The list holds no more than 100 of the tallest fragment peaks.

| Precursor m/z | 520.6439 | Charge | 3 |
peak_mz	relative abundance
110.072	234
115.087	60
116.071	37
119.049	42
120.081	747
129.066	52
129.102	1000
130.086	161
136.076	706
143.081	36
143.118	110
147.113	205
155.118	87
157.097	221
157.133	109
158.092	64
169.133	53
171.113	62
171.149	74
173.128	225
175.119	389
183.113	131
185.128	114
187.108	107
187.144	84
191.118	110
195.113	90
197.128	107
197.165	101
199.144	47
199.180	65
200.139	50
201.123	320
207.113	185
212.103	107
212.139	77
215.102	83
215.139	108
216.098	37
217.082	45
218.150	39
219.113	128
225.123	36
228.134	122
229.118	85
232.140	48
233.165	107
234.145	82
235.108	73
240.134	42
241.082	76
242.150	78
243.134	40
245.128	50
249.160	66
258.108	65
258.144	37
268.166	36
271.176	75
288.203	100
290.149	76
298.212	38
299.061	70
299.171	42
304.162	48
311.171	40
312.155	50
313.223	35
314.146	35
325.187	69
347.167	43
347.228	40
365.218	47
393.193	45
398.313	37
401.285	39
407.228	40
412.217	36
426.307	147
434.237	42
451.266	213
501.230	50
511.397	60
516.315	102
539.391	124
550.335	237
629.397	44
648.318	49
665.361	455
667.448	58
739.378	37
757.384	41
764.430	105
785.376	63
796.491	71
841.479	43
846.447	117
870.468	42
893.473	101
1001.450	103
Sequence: KIALLQEVDVYIR (confidence 99%)
Mods: none | Error: +1.0 ppm | Explained intensity: 27% | Bonds covered: 10 of 12 | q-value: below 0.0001 | Protein: Protein TldD (tldD, B6EM94) | Residues: 134-146 | Measured neutral mass: 1558.910 Da
Labelled peaks:
  175.119 y1
  288.203 y2
  451.266 y3
  550.335 y4
  665.361 y5
  764.430 y6
  893.473 y7
  313.223 b3
  426.307 b4
  539.391 b5
  667.448 b6
  796.491 b7
  158.092 y1-17
  271.176 y2-17
  434.237 y3-17
  398.313 a4
  511.397 a5
  298.212 int IAL
  136.076 immonium Y

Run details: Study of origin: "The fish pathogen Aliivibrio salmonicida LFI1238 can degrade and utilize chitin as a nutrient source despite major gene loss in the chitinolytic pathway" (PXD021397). Origin (species): Aliivibrio salmonicida LFI1238. Recorded for this sample: strain: LFI1238; medium: minimal medium with 1% beta-chitin as sole carbon source; time: mid-exponential phase. Cleavage enzyme: trypsin. Instrument and fragmentation method: Q Exactive, HCD.